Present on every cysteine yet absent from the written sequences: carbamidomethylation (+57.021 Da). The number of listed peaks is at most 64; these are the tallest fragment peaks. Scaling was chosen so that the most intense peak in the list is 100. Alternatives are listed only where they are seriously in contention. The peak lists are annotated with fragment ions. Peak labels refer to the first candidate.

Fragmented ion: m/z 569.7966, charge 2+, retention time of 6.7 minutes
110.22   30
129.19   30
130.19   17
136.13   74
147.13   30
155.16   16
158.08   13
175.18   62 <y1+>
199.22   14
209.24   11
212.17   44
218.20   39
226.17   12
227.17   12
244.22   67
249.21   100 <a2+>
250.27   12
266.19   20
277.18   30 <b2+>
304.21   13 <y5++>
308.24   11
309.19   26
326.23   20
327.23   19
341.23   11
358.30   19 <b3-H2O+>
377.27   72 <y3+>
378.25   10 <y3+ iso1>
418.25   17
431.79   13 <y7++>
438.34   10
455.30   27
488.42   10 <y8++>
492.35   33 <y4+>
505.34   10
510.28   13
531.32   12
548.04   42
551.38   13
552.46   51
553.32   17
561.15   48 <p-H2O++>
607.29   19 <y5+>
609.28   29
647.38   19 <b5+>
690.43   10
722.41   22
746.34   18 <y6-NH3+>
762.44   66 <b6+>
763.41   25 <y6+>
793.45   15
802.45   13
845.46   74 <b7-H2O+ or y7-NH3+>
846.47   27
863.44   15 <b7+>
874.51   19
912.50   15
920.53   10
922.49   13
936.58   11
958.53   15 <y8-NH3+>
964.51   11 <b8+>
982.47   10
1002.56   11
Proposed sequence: YIVRDDTTR - 0.99
Modifications: none
Chemical formula: C48H79N15O17
Monoisotopic mass: 1137.5778 Da
Precursor mass error: +0.7 ppm
Intensity explained: 41%
Bond coverage: 8 of 8
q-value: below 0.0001
Stretches of unproven order: none

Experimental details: The sample is from Escherichia coli. Overnight Mueller-Hinton II broth cultures pelleted; lysis in deoxycholate buffer with heat and sonication, reduction, alkylation, acetone precipitation, trypsin digestion; nano-LC C18 90-min gradient, Orbitrap Fusion Lumos DDA, HCD with ion trap MS/MS. The proteins had been digested by trypsin. Precursors were fragmented using HCD; instrument: Orbitrap Fusion Lumos. Fragments were measured at unit resolution, so match them within 0.5 m/z.